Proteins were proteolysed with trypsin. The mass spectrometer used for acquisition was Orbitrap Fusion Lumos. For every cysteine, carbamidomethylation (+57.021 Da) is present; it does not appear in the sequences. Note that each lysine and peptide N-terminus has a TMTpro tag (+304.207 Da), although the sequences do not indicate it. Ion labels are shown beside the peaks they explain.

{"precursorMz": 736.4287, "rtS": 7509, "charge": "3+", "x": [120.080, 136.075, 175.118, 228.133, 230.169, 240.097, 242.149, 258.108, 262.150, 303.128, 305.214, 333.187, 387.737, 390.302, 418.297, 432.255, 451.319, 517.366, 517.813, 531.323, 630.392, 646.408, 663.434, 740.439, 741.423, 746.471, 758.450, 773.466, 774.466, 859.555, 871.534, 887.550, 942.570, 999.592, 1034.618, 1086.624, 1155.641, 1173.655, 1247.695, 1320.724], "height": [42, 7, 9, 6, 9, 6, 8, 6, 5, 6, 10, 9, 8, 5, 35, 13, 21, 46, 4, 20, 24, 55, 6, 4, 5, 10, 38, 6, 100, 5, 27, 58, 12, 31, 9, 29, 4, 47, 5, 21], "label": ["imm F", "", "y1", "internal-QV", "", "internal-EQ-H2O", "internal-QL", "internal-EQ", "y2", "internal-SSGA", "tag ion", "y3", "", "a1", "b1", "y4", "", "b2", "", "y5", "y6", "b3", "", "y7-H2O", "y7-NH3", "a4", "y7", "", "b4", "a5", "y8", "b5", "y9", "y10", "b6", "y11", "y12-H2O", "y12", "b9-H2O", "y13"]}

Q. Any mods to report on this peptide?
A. No, none to report.

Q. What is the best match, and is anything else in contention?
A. LVEQLFSSGAIQVVVASR (confident)

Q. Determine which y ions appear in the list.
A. y1, y2, y3, y4, y5, y6, y7, y8, y9, y10, y11, y12 and y13.

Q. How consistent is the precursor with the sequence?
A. Against the calculated m/z of 736.4288, the error is -0.2 ppm.

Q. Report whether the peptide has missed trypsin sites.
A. None.